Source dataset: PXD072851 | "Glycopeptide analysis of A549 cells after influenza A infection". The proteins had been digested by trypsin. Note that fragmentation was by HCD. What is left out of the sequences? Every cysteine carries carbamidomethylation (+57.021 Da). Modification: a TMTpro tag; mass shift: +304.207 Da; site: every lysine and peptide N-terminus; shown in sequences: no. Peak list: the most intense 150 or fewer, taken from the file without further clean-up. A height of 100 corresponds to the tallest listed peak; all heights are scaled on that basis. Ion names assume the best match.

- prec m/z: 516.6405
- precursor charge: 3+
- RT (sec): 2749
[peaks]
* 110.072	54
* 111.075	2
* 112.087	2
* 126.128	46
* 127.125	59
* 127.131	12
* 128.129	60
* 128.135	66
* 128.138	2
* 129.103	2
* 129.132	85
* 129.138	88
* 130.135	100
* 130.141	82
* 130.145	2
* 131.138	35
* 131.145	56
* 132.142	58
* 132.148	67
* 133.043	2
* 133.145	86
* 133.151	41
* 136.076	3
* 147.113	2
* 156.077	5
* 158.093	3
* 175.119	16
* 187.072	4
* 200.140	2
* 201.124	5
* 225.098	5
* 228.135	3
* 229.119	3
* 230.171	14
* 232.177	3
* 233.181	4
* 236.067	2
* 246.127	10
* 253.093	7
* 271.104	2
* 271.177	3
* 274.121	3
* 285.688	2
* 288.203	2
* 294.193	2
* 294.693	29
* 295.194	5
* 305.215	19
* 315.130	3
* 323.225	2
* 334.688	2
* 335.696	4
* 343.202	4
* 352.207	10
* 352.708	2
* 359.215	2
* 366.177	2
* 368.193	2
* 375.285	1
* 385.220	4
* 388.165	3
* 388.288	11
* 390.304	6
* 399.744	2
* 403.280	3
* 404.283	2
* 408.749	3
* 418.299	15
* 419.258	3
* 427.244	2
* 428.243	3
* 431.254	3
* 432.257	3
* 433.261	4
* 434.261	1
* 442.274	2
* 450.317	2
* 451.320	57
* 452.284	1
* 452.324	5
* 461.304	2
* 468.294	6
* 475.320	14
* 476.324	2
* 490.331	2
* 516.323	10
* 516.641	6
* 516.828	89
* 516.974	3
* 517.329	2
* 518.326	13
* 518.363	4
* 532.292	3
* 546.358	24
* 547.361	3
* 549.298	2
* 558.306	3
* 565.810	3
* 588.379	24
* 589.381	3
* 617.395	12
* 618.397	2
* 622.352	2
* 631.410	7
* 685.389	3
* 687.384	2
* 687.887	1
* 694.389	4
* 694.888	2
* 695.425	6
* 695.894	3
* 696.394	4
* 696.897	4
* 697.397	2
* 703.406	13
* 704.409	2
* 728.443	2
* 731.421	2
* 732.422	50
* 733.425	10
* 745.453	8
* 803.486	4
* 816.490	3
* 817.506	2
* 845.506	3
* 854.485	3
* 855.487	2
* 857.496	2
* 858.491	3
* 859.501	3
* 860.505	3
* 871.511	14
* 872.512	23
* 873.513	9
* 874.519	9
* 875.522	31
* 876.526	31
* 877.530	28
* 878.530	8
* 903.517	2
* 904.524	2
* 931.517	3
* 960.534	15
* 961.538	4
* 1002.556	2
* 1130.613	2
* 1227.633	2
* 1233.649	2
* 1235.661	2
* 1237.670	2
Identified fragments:
451.32 y1
588.38 y2
294.69 y2(2+)
703.41 y3
352.21 y3(2+)
816.49 y4
408.75 y4(2+)
931.52 y5
1002.56 y6
1130.61 y8
565.81 y8(2+)
418.30 b1
475.32 b2
546.36 b3
617.40 b4
732.42 b5
845.51 b6
960.53 b7
549.30 b8(2+)
685.39 y3-18
343.20 y3-18(2+)
399.74 y4-18(2+)
390.30 a1
518.36 a3
817.51 a6
516.64 prec(3+)
187.07 internal-AD
201.12 internal-DI-28
225.10 internal-DH-28
229.12 internal-DI
253.09 internal-DH
315.13 internal-GAAD
366.18 internal-IDH
110.07 imm(H)
305.22 tag ion
126.13 tag reporter
127.13 tag reporter
127.13 tag reporter
128.13 tag reporter
128.14 tag reporter
128.14 tag reporter
129.13 tag reporter
129.14 tag reporter
130.14 tag reporter
130.14 tag reporter
130.15 tag reporter
131.14 tag reporter
131.15 tag reporter
132.14 tag reporter
132.15 tag reporter
133.15 tag reporter
133.15 tag reporter
111.08 imm(H) isotope
295.19 y2(2+) isotope
352.71 y3(2+) isotope
452.32 y1 isotope
476.32 b2 isotope
516.97 prec(3+) isotope
547.36 b3 isotope
589.38 y2 isotope
618.40 b4 isotope
704.41 y3 isotope
733.43 b5 isotope
961.54 b7 isotope
Peptide: LGAADIDHK
Conf.: 0.99
Elemental formula: C56[13C]14H116N14[15N]4O20 | Calculated monoisotopic mass: 1546.8964 Da | Matched intensity: 73% | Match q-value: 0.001 | Organism: Homo sapiens | Precursor neutral mass: 1546.900 Da | Peptide ends: one end was not made by the enzyme | Stretches of unproven order: none